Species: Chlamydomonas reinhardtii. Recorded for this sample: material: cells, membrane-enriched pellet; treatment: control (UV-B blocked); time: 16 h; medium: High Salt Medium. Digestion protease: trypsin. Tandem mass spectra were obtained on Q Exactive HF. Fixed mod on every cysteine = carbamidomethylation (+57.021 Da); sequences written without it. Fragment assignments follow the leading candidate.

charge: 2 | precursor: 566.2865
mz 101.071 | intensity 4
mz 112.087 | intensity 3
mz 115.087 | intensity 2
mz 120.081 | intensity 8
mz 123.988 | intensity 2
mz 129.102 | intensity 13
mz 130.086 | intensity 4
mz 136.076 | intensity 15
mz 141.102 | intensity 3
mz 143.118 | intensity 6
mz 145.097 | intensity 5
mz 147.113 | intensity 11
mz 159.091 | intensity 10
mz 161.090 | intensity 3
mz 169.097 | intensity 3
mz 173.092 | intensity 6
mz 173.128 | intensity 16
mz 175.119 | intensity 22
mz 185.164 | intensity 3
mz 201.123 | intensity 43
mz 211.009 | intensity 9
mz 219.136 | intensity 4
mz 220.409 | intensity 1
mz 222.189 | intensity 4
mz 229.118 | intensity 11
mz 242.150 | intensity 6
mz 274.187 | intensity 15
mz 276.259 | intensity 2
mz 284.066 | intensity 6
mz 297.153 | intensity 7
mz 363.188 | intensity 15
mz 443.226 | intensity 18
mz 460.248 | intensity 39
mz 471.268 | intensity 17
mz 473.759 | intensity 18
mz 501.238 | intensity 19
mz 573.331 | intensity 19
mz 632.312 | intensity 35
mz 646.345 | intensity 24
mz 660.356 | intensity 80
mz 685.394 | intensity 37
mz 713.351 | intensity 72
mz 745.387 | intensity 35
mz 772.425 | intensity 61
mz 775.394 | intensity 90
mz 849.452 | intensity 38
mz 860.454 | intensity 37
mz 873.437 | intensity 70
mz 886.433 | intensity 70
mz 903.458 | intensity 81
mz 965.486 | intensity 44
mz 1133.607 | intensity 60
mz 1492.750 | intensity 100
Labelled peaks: {"175.119": "y1", "274.187": "y2", "460.248": "y4", "573.331": "y5", "660.356": "y6", "775.394": "y7", "903.458": "y8", "229.118": "b2", "443.226": "y4-NH3", "886.433": "y8-NH3", "201.123": "a2", "101.071": "imm(Q)", "112.087": "imm(R-NH3)"}
Proposed peptide: DLQDSLGEVR (confident, 99%)
Modifications: none
Chemical formula: C46H78N14O19
Precursor mass error: +1.5 ppm
From protein: Sas10 C-terminal domain-containing protein (CHLRE_09g394399v5, A0A2K3DEF5)
Taxon: Chlamydomonas reinhardtii
Precursor neutral mass: 1130.558 Da
Order not shown by the fragments: D1-L2, G7-E8